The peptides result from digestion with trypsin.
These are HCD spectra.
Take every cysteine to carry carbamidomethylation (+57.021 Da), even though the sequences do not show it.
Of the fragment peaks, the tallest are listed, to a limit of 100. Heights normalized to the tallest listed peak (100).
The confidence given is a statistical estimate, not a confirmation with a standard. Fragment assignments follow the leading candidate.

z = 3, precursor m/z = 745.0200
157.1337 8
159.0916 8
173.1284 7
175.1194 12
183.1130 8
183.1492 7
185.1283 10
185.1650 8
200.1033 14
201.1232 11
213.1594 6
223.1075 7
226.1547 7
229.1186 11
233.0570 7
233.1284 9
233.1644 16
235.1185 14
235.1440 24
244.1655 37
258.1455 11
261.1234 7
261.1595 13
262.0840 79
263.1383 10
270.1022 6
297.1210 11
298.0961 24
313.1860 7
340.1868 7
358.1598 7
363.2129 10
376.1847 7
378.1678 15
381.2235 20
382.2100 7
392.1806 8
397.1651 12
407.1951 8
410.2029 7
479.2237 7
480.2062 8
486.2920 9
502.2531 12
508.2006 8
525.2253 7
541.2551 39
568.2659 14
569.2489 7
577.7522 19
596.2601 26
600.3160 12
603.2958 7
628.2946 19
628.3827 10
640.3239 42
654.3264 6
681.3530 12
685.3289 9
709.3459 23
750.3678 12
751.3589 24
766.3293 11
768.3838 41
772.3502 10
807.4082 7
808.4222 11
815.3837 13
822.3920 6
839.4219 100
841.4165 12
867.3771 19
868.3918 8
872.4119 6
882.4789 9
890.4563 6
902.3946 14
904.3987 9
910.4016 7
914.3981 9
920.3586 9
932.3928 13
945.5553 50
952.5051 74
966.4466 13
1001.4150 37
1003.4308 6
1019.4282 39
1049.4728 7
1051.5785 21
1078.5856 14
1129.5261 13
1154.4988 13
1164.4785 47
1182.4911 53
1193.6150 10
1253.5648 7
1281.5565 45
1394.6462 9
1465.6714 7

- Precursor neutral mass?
  From (m/z − 1.00728) × 3 we get 2232.038 Da.

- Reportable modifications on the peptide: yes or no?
  None to report.

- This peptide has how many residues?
  19 residues long.

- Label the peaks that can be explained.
  y2 = 244.1655, y3 = 381.2235, y4 = 541.2551, y5 = 640.3239, y6 = 768.3838, y7 = 839.4219, y8 = 952.5051, y9 = 1051.5785, b2 = 263.1383, b3 = 378.1678, b6 = 685.3289, b7 = 772.3502, b8 = 932.3928, b9 = 1019.4282, b10 = 1182.4911, b11 = 1281.5565, b12 = 1394.6462, b13 = 1465.6714, y2-H2O = 226.1547, y3-H2O = 363.2129, y6-NH3 = 751.3589, y6-NH3++ = 376.1847, y7-NH3 = 822.3920, b8-H2O = 914.3981, b9-H2O = 1001.4150, b10-H2O = 1164.4785, a2 = 235.1440, a8 = 904.3987, a10 = 1154.4988, a11 = 1253.5648, int. LA-CO = 157.1337, int. LA = 185.1283, int. VL-CO = 185.1650, int. AQ = 200.1033, int. DL-CO = 201.1232, int. VL = 213.1594, int. DL = 229.1186, int. HP = 235.1185, int. CH-CO = 270.1022, int. CH = 298.0961, int. LAQ = 313.1860, int. YDL = 392.1806, int. VCH = 397.1651, int. QVCH = 525.2253

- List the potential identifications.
  VYDLHGSCSYVLAQVCHPK [very high, 99%]

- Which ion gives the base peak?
  The peak at m/z 839.4219 comes from y7, that is, the last 7 residues (AQVCHPK), charge 1+.